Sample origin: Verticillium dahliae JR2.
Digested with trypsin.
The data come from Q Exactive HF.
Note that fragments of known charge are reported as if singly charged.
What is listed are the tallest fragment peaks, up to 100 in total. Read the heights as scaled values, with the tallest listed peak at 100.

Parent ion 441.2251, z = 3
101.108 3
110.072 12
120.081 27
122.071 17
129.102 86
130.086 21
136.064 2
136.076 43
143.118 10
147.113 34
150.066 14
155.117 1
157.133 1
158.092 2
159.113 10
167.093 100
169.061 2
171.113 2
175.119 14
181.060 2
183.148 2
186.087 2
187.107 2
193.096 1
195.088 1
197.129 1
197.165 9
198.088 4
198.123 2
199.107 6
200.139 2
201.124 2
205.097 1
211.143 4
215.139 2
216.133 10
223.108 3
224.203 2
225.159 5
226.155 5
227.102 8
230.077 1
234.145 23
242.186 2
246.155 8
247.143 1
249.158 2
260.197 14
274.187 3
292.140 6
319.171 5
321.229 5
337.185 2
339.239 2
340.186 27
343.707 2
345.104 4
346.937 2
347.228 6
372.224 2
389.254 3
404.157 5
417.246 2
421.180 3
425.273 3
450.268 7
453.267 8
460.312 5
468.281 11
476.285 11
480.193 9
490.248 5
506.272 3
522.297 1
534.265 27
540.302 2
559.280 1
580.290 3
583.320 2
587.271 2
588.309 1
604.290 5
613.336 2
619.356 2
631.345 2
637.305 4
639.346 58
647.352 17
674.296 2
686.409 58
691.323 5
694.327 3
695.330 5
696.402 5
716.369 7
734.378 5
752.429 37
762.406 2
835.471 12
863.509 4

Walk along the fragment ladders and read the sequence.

Precursor (3+) at m/z 441.2251: neutral mass 1320.653 Da.

y series, read from the C-terminus, beginning at water plus a proton (19.018):
y1 147.113: +128.095 = K
y2 260.197: +113.084 = L/I
y4 490.248: +230.051 = possibly D + D
y5 604.290: +114.042 = N
y6 691.323: +87.033 = S
Remainder from the last y ion to MH+: 630.34 = a gap, not read here

Reading from the N-terminal end, the b series starts at a proton (1.007):
b2 226.155: +225.148 = a gap, perhaps K + P
b3 339.239: +113.084 = L/I
b4 468.281: +129.042 = E
b5 631.345: +163.064 = Y

These steps get as far as {225.148}LEYSN{230.051}LK, leaving the gaps open. Read L as L or I.

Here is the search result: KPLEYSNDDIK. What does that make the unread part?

KP weighs 225.148, for the gap of 225.148.
DD weighs 230.054, for the gap of 230.051.
Its calculated mass is 1320.656 Da, and the precursor gives 1320.653.

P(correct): 99%
Ions assigned: {"101.108": "a1", "129.102": "y1-H2O", "130.086": "y1-NH3", "136.076": "imm Y", "147.113": "y1", "226.155": "b2", "242.186": "y2-H2O", "260.197": "y2", "321.229": "b3-H2O", "339.239": "b3", "450.268": "b4-H2O", "468.281": "b4", "490.248": "y4", "587.271": "y5-NH3", "604.290": "y5", "613.336": "b5-H2O", "631.345": "b5", "674.296": "y6-NH3", "691.323": "y6"}